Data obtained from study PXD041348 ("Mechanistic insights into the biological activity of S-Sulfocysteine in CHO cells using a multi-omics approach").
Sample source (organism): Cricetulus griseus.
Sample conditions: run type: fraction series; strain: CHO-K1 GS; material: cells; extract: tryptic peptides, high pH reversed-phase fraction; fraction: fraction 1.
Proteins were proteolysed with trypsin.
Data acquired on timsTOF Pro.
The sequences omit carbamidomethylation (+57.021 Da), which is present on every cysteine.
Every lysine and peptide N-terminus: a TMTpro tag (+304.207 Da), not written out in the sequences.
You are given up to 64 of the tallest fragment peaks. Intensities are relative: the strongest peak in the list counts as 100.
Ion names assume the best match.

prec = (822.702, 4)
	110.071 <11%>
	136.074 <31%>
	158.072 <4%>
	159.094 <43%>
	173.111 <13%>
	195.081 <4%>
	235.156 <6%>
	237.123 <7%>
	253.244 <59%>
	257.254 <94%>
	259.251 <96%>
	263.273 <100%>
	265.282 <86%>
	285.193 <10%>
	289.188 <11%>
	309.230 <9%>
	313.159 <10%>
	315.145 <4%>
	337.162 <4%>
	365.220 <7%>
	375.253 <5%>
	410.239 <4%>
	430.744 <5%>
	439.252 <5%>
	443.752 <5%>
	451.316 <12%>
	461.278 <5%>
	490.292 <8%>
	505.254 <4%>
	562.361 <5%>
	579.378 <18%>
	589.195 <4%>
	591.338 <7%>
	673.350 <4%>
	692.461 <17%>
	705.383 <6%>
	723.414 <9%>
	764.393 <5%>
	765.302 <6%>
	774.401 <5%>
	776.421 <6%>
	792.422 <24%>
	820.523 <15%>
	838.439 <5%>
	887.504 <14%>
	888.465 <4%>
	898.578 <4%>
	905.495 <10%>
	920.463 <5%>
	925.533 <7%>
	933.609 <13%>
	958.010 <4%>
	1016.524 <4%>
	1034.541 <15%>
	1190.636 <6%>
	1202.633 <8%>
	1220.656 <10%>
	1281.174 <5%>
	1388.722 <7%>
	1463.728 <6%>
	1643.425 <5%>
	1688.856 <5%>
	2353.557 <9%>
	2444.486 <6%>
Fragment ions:
451.316,y1
579.378,y2
692.461,y3
820.523,y4
933.609,y5
490.292,b2
591.338,b3
705.383,b4
792.422,b5
905.495,b6
1034.541,b7
1220.656,b9
1463.728,b11
562.361,y2-17
774.401,b5-18
887.504,b6-18
888.465,b6-17
1016.524,b7-18
1202.633,b9-18
1388.722,b10-18
315.145,int. WGA
136.074,imm Y
159.094,imm W
Match: ANTNSLEVSWGAVATADSYLLQLQK
Est. probability: 0.99
PTMs: only the fixed ones; Monoisotopic mass: 3286.7695 Da; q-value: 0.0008; Precursor neutral mass: 3286.779 Da; Residues the ladder does not order: A1-N2, V8-S9, W10-G11, A12-L20